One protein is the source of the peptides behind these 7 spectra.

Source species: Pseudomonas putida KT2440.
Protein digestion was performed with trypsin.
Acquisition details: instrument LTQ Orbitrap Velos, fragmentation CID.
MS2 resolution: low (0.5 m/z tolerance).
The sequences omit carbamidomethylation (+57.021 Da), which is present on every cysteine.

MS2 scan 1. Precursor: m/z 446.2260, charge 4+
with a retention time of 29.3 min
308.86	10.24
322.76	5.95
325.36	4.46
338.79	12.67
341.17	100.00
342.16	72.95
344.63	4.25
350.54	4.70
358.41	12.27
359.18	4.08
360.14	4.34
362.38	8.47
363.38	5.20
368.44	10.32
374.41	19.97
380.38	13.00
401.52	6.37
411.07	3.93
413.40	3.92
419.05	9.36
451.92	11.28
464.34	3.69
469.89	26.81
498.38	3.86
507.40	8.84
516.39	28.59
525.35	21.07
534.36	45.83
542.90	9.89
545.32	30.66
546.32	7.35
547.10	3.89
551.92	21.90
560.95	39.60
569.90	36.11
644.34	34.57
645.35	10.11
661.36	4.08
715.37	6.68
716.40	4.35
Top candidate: KTAEDVAETAKSSTTSR
Reliability: 99%
Labelled peaks: 419.05 -> y8++, 469.89 -> y9++, 534.36 -> y10++, 569.90 -> y11++, 380.38 -> y11+++, 451.92 -> y13+++, 545.32 -> b5, 644.34 -> b6, 322.76 -> b6++, 715.37 -> b7, 358.41 -> b7++, 525.35 -> y10-H2O++, 546.32 -> b5 iso1, 645.35 -> b6 iso1

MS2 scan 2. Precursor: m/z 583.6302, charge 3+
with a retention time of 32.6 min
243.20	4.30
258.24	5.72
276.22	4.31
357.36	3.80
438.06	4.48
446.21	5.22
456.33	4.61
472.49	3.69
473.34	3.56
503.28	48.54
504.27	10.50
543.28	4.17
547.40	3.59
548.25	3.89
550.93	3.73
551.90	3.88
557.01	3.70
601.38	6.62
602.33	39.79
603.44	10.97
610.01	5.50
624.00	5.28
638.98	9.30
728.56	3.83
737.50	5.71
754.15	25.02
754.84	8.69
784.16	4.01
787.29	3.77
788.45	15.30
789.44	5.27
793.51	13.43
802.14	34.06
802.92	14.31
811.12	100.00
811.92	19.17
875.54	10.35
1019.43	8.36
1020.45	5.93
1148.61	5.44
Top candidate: KNTEKEGSSWVGGIEK
Reliability: 99%
Labelled peaks: 276.22 -> y2, 446.21 -> y4, 503.28 -> y5, 602.33 -> y6, 788.45 -> y7, 875.54 -> y8, 1019.43 -> y10, 1148.61 -> y11, 638.98 -> y12++, 754.15 -> y14++, 811.12 -> y15++, 243.20 -> b2, 601.38 -> b5, 787.29 -> b7, 624.00 -> b11++, 737.50 -> b14++, 802.14 -> b15++, 258.24 -> y2-H2O, 728.56 -> b14-H2O++, 504.27 -> y5 iso1, 603.44 -> y6 iso1, 789.44 -> y7 iso1, 1020.45 -> y10 iso1

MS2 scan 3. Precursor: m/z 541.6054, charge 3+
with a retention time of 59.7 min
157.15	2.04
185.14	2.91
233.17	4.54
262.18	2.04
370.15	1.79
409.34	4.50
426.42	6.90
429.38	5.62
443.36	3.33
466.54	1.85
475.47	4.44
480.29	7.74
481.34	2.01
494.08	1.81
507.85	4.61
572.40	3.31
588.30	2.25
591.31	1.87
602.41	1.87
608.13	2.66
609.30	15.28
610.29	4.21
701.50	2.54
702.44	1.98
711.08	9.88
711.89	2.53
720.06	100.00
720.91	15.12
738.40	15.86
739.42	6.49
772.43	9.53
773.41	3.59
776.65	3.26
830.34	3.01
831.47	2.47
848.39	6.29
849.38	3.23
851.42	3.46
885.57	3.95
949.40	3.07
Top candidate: ALGKWSELEEAFDK
Reliability: 99%
Labelled peaks: 262.18 -> y2, 409.34 -> y3, 480.29 -> y4, 609.30 -> y5, 738.40 -> y6, 851.42 -> y7, 426.42 -> y7++, 720.06 -> y12++, 776.65 -> y13++, 185.14 -> b2, 772.43 -> b7, 885.57 -> b8, 443.36 -> b8++, 507.85 -> b9++, 572.40 -> b10++, 711.08 -> y12-H2O++, 157.15 -> a2, 481.34 -> y4 iso1, 610.29 -> y5 iso1, 739.42 -> y6 iso1, 773.41 -> b7 iso1

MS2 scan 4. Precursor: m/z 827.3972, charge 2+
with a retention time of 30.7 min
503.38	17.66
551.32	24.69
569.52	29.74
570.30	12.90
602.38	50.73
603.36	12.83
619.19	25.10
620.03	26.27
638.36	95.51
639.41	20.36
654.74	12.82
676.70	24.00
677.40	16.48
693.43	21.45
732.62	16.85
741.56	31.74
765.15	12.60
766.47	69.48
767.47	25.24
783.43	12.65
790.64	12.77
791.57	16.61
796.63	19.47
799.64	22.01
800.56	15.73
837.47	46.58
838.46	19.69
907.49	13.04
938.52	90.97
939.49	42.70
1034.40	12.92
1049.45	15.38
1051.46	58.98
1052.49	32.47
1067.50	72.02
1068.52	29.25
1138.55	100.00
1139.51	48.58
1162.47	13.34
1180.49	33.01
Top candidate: TAEDVAETAKSSTTSR
Reliability: 99%
Labelled peaks: 551.32 -> y5, 638.36 -> y6, 766.47 -> y7, 837.47 -> y8, 938.52 -> y9, 1067.50 -> y10, 1138.55 -> y11, 741.56 -> y14++, 639.41 -> y6 iso1, 767.47 -> y7 iso1, 838.46 -> y8 iso1, 939.49 -> y9 iso1, 1068.52 -> y10 iso1, 1139.51 -> y11 iso1

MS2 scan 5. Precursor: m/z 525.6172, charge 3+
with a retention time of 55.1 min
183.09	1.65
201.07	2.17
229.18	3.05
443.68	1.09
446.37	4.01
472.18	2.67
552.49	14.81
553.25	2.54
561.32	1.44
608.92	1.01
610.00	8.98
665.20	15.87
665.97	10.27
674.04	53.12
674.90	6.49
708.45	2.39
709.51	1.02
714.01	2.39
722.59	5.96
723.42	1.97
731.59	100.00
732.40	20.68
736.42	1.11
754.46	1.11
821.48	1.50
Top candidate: IDQDGPKLFDSLVK
Reliability: 99%
Labelled peaks: 446.37 -> y4, 708.45 -> y6, 821.48 -> y7, 552.49 -> y10++, 610.00 -> y11++, 674.04 -> y12++, 731.59 -> y13++, 229.18 -> b2, 472.18 -> b4, 754.46 -> b7, 722.59 -> y13-H2O++, 201.07 -> a2, 665.20 -> b12++ or y12-H2O++, 709.51 -> y6 iso1

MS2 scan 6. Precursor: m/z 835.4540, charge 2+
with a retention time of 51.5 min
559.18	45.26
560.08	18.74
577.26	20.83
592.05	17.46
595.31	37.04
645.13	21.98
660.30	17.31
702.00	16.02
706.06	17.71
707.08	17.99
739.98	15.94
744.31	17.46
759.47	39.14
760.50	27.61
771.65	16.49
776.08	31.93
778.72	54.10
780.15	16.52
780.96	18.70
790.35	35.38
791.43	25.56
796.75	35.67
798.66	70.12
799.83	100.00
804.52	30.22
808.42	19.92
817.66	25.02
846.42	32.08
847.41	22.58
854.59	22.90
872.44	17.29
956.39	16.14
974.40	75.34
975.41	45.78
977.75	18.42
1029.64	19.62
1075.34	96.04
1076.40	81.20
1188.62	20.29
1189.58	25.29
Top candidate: [Gln->pyro-Glu]-QIEKLTGASVTPISSR
Reliability: 99%
Labelled peaks: 559.18 -> y5, 660.30 -> y6, 759.47 -> y7, 846.42 -> y8, 974.40 -> y10, 1075.34 -> y11, 1188.62 -> y12, 780.15 -> y15++, 595.31 -> b5, 956.39 -> y10-H2O, 577.26 -> b5-H2O, 560.08 -> y5 iso1, 847.41 -> y8 iso1, 975.41 -> y10 iso1, 1076.40 -> y11 iso1

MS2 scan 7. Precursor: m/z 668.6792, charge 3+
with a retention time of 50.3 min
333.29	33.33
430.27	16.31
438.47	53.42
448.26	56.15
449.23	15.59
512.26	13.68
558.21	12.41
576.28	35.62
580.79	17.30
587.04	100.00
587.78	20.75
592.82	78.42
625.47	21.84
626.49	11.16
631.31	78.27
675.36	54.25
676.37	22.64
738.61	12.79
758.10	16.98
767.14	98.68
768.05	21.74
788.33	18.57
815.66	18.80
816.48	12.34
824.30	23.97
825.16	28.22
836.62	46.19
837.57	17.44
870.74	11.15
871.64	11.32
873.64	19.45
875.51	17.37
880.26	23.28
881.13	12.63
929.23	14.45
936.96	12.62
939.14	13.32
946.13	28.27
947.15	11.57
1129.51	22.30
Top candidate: IDQDGPKLFDSLVKDGEK
Reliability: 99%
Labelled peaks: 333.29 -> y3, 448.26 -> y4, 576.28 -> y5, 675.36 -> y6, 788.33 -> y7, 875.51 -> y8, 438.47 -> y8++, 738.61 -> y13++, 767.14 -> y14++, 824.30 -> y15++, 592.82 -> y16+++, 946.13 -> y17++, 631.31 -> y17+++, 1129.51 -> b10, 836.62 -> b15++, 430.27 -> y4-H2O, 758.10 -> y14-H2O++, 936.96 -> y17-H2O++, 558.21 -> b15+++ or y5-H2O, 449.23 -> y4 iso1, 676.37 -> y6 iso1

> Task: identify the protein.
Polyhydroxyalkanoate granule-associated protein GA2 (PP_5007, Q88D21).

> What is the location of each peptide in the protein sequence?
KNTEKEGSSWVGGIEK (5-20), IDQDGPKLFDSLVK (36-49), IDQDGPKLFDSLVKDGEK (36-53), KTAEDVAETAKSSTTSR (60-76), TAEDVAETAKSSTTSR (61-76), ALGKWSELEEAFDK (84-97), QIEKLTGASVTPISSR (127-142).

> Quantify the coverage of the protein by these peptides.
Of the 261 residues in the protein, the peptides cover 81, or 31%.